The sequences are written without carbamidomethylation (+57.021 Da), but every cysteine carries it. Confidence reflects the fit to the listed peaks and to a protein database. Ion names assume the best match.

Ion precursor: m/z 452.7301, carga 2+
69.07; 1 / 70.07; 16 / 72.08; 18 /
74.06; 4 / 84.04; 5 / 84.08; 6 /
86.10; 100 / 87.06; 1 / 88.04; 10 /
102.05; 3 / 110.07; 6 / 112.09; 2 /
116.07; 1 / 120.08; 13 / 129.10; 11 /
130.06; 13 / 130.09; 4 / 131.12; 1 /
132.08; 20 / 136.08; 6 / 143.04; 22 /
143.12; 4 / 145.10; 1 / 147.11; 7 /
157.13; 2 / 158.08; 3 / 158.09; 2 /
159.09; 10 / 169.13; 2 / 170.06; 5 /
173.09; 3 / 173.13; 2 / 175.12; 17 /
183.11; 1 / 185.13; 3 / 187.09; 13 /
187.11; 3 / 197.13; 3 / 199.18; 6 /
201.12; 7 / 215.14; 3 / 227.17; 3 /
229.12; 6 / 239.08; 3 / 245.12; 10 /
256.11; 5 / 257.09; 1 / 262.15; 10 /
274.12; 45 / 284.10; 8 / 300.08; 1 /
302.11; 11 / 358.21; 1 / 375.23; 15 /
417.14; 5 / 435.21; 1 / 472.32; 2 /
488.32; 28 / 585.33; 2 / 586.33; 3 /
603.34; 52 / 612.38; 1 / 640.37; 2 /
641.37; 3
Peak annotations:
y1 +R	175.12
y2 +S	262.15
y3 +I	375.23
y4 +L	488.32
y5 +D	603.34
b2 +DW	302.11
b3 +D	417.14
y1-NH3	158.09
y2-NH3	245.12
y3-NH3	358.21
y5-H2O	585.33
b2-H2O	284.10
a1	88.04
a2	274.12
int IS-CO	173.13
int IS-H2O	183.11
int LI-CO	199.18
int IS	201.12
int LI	227.17
int DL	229.12
immonium L/I	86.10
immonium R-NH3	112.09
immonium W	159.09
Call: DWDLISR, 0.99
Mods: none | Formula: C40H61N11O13 | Calculated monoisotopic mass: 903.4450 Da | Backbone bonds with an ion: 5 of 6 | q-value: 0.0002 | Protein match: Tyrosinase copper-binding domain-containing protein (PTTT1_LOCUS30588, A0A8J9S7Y1) | Observed mass: 903.446 Da

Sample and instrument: The sample analysed here came from Phaeodactylum tricornutum. Experimental condition: material: cells. Enzymatic digestion was performed using trypsin. Which instrument? Q Exactive Plus.